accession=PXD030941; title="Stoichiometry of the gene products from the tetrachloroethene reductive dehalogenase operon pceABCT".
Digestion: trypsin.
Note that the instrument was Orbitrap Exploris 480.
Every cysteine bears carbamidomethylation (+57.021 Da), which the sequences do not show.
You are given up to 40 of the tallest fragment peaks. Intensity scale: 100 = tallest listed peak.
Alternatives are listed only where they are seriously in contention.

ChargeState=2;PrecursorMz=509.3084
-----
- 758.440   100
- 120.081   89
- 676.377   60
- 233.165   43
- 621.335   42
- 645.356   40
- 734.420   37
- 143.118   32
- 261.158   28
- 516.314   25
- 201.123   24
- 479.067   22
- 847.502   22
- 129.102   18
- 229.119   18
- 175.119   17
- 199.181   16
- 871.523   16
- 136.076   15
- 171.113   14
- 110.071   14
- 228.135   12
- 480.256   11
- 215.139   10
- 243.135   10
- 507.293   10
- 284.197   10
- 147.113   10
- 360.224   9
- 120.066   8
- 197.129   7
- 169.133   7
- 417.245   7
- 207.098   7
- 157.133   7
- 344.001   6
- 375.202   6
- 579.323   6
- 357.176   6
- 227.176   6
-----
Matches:
1. GLLINFVGGK (0.99)
Molecular formula: C48H80N12O12 | Precursor error: +0.4 ppm | Intensity explained: 39% | Backbone bonds with an ion: 7 of 9 | Measured neutral mass: 1016.602 Da | Order taken from the database: G1-L2
Assigned peaks: 147.11 [y1], 261.16 [y3], 360.22 [y4], 507.29 [y5], 621.34 [y6], 734.42 [y7], 847.50 [y8], 171.11 [b2], 284.20 [b3], 129.10 [y1-H2O], 143.12 [a2], 375.20 [INF internal], 120.08 [Imm-F]